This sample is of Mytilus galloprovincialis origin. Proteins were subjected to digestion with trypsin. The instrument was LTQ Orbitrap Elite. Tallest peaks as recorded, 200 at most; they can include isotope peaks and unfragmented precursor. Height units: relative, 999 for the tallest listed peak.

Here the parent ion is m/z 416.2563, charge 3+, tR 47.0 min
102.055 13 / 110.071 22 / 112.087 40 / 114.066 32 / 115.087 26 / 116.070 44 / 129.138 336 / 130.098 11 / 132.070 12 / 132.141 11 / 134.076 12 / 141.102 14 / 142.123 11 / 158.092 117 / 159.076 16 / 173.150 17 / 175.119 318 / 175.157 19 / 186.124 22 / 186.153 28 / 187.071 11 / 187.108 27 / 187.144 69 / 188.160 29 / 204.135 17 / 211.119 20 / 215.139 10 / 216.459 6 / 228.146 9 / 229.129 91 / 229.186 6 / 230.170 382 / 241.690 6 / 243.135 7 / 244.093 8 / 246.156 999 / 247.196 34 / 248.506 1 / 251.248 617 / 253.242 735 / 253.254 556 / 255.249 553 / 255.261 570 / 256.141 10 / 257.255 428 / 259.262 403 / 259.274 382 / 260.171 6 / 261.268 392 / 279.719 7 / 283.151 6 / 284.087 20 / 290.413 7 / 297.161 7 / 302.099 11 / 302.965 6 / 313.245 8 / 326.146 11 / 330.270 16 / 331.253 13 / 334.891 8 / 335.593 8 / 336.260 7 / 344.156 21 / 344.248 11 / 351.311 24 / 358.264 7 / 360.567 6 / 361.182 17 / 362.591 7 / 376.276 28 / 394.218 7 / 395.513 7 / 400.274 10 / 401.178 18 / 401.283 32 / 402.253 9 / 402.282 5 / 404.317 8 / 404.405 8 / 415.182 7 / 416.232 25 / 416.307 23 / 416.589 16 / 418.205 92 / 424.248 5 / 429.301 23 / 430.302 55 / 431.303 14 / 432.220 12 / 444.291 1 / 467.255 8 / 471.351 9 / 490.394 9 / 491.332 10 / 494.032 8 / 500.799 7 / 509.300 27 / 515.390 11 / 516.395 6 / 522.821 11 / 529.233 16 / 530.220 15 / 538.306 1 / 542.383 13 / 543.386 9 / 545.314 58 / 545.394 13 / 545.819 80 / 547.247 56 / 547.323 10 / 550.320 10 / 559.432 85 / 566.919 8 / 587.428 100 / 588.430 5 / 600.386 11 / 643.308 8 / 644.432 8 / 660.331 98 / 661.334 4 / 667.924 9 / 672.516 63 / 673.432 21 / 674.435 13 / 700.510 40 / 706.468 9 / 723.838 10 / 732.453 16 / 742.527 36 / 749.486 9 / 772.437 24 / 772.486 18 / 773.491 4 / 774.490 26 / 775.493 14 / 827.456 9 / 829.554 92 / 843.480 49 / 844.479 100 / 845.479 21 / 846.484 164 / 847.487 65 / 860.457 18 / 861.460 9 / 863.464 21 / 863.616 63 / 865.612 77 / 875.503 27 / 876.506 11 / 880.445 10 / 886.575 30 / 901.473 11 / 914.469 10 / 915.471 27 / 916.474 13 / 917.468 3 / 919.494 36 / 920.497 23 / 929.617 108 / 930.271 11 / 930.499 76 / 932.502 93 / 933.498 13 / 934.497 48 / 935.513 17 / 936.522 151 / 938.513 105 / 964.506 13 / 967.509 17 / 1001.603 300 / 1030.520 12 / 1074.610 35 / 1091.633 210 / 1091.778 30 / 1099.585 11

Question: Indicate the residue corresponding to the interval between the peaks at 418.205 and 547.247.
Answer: A residue mass of 129.043, that of glutamate (E), matches the observed gap of 129.042.

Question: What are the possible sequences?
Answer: (tmt)-K(tmt)IEGN(deam)AR
Probability correct: 0.99
Also possible: none found

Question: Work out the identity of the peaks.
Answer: 102.06 imm(E), 112.09 imm(R-NH3), 129.14 tag reporter, 158.09 y1-NH3+, 175.12 y1+, 228.15 y2-H2O+, 229.13 y2-NH3+, 230.17 cleaved tag, 244.09 int(GN(deam)A), 246.16 y2+, 284.09 int(EGN(deam)-H2O), 302.10 int(EGN(deam)), 344.16 y3-NH3+, 361.18 y3+, 401.18 y4-NH3+, 415.18 int(IEGN(deam)), 418.21 y4+, 529.23 y5-H2O+, 530.22 y5-NH3+, 547.25 y5+, 559.43 a1+, 587.43 b1+, 588.43 b1+ M+1, 643.31 y6-NH3+, 660.33 y6+, 661.33 y6+ M+1, 672.52 a2+, 700.51 b2+, 829.55 b3+, 886.58 b4+, 1001.60 b5+